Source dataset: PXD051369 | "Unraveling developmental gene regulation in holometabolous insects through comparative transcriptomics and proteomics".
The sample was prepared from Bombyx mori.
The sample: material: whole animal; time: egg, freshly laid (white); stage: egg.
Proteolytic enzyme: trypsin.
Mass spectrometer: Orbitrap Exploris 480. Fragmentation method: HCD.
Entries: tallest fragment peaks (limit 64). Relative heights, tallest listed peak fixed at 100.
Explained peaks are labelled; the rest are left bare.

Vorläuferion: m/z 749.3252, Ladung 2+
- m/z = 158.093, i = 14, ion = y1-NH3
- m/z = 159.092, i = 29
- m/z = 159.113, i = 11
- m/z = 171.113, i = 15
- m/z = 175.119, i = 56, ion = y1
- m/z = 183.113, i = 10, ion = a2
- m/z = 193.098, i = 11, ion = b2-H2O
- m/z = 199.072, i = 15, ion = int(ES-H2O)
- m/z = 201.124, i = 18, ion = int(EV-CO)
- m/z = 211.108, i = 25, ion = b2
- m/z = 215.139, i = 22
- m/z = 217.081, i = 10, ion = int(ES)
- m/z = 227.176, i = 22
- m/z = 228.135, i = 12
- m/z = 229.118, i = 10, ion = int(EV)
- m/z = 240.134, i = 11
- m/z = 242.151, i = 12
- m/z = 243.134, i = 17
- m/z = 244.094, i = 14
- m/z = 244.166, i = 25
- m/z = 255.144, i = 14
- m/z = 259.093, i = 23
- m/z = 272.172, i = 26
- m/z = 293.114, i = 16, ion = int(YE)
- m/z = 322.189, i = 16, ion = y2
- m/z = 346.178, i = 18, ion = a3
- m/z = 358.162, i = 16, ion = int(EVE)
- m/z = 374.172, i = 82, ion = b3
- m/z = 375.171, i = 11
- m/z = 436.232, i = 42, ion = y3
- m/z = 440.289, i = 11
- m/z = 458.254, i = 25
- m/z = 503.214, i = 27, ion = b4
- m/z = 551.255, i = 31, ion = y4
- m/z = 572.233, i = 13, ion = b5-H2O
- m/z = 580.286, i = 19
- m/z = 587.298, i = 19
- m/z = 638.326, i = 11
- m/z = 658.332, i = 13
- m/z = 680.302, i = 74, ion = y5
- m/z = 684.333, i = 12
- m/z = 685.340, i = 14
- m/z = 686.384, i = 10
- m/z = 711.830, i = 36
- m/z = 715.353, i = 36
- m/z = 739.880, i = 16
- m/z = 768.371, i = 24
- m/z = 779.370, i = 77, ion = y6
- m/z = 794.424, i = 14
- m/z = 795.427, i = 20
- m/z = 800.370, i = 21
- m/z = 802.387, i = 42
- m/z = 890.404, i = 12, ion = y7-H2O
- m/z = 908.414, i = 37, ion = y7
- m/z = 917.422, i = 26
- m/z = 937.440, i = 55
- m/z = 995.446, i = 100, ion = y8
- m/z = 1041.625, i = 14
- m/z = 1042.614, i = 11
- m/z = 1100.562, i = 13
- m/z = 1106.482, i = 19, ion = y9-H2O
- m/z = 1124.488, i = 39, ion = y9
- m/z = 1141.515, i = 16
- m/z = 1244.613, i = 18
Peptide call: LN(-17.03)YESEVEDNFR
Certainty: likely, 70%
Could also be: none
Precursor neutral mass: 1496.636 Da